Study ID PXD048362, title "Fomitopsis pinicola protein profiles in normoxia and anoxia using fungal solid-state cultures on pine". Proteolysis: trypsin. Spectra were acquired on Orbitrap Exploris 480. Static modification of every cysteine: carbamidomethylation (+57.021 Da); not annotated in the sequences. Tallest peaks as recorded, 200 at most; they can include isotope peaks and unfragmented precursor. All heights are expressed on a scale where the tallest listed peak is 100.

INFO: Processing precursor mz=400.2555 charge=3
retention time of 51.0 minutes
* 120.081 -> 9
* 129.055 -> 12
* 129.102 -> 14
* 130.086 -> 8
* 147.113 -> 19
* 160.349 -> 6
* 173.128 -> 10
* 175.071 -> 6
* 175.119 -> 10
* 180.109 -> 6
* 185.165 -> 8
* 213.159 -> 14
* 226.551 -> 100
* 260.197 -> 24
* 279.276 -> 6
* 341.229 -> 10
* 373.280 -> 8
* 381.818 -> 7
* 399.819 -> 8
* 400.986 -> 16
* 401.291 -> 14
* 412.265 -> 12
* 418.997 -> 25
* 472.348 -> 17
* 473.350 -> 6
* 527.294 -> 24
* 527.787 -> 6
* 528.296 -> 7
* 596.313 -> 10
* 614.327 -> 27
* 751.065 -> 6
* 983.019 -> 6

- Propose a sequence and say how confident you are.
  RLAADSIVLLK
Conf.: secure

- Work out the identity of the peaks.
  147.113 y1+, 260.197 y2+, 373.280 y3+, 472.348 y4+, 341.229 b3+, 412.265 b4+, 527.294 b5+, 614.327 b6+, 129.102 y1-H2O+, 130.086 y1-NH3+, 596.313 b6-H2O+, 473.350 y4+ iso1, 528.296 b5+ iso1

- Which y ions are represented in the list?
  y1, y2, y3 and y4.

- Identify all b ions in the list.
  b3, b4, b5 and b6.

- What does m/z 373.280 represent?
  m/z 373.280 is y3+: the last 3 residues (LLK), charge 1+.